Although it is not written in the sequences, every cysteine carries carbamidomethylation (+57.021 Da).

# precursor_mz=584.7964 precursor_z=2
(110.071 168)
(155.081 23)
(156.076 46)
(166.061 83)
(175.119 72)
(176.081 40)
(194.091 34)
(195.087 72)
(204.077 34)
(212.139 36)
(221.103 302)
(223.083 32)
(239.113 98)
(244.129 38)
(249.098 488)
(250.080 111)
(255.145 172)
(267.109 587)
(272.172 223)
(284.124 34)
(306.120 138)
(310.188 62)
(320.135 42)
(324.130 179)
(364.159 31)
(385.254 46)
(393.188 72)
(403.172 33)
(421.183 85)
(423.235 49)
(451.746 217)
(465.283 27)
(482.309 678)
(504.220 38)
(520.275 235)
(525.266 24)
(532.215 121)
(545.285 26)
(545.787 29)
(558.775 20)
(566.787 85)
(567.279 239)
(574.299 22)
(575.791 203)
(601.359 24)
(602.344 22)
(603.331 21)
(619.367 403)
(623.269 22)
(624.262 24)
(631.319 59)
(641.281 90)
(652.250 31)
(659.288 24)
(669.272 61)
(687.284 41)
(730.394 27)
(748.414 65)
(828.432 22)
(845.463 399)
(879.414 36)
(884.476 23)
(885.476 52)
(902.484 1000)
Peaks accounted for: 175.119 [y1] | 272.172 [y2] | 385.254 [y3] | 482.309 [y4] | 619.367 [y5] | 310.188 [y5 2+] | 748.414 [y6] | 845.463 [y7] | 423.235 [y7 2+] | 902.484 [y8] | 451.746 [y8 2+] | 520.275 [y9 2+] | 267.109 [b2] | 324.130 [b3] | 421.183 [b4] | 687.284 [b6] | 255.145 [y2-NH3] | 465.283 [y4-NH3] | 602.344 [y5-NH3] | 730.394 [y6-H2O] | 828.432 [y7-NH3] | 884.476 [y8-H2O] | 249.098 [b2-H2O] | 306.120 [b3-H2O] | 403.172 [b4-H2O] | 532.215 [b5-H2O] | 669.272 [b6-H2O] | 879.414 [b8-H2O] | 239.113 [a2] | 393.188 [a4] | 659.288 [a6] | 575.791 [precursor-H2O 2+] | 155.081 [internal GP] | 195.087 [internal HG] | 284.124 [internal GPE] | 364.159 [internal PEH] | 574.299 [internal PEHPL] | 110.071 [imm. H]
Possible identities: {"EHGPEHPLPR": "99%"}
PTMs: none; Formula: C51H77N17O15; Precursor error: -0.2 ppm; Share of listed intensity explained: 80%; Cleavages seen: 9 of 9; Measured neutral mass: 1167.578 Da

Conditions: Experimental condition: run type: standard. Precursor fragmentation: HCD. The peptides are synthetic standards.